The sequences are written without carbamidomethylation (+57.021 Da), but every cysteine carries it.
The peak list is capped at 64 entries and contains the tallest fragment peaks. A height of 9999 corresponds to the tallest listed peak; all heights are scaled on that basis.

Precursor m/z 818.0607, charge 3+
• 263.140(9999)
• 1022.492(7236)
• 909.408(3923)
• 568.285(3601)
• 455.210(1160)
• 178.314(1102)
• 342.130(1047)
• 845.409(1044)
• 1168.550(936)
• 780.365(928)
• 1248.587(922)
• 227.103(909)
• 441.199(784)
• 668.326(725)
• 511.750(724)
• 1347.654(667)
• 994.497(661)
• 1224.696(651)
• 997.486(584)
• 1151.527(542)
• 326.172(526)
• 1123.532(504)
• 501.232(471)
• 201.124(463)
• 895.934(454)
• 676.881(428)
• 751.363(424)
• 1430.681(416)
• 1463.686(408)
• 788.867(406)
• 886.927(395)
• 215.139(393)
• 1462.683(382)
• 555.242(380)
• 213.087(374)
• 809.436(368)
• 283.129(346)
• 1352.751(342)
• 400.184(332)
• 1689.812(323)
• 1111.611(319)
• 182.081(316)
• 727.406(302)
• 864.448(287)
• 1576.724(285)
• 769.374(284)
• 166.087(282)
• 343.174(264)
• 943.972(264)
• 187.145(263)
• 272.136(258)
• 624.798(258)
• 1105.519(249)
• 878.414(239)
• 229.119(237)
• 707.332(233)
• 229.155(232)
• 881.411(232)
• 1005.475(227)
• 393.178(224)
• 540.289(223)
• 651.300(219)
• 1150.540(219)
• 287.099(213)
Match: N(deam)RAPQPDELPEVDNLTLDGNPF
Confidence: almost certain
Modified residues: deamidation on N1
Elemental formula: C106H162N28O39
Error: +2.0 ppm
Backbone bonds with an ion: 14 of 21
Protein: Monocyte differentiation antigen CD14 (CD14, P08571)
Position in protein: 310-331
Order not fixed by the main ion series: N1-R2, P4-Q5, P6-D7, P10-E11, L17-N20
Peak annotations: 166.087 (y1); 187.145 (internal LT-CO); 201.124 (internal EV-CO); 213.087 (internal PD); 215.139 (internal LT); 227.103 (internal PE); 229.119 (internal EV); 263.140 (y2); 272.136 (b2); 287.099 (internal DGN); 326.172 (internal PEV); 342.130 (internal PDE); 343.174 (b3); 400.184 (internal LDGN); 441.199 (internal PEVD); 455.210 (b8^2); 511.750 (b9^2); 540.289 (a5); 555.242 (internal PEVDN); 568.285 (b5); 624.798 (b11^2); 668.326 (internal PEVDNL); 780.365 (b7); 788.867 (b14^2); 845.409 (b15^2); 881.411 (a8); 886.927 (b16-H2O^2); 895.934 (b16^2); 909.408 (b8); 994.497 (a9); 1005.475 (b9-NH3); 1022.492 (b9); 1105.519 (y10); 1248.587 (b11); 1347.654 (b12); 1430.681 (y13); 1462.683 (b13); 1463.686 (b13 M+1); 1576.724 (b14); 1689.812 (b15)

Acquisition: organism=Homo sapiens. The sample: method: Orbitrap Fusion Lumos, chymotrypsin digest, EThcD. For digestion, chymotrypsin was used. The experiment used HCD for fragmentation.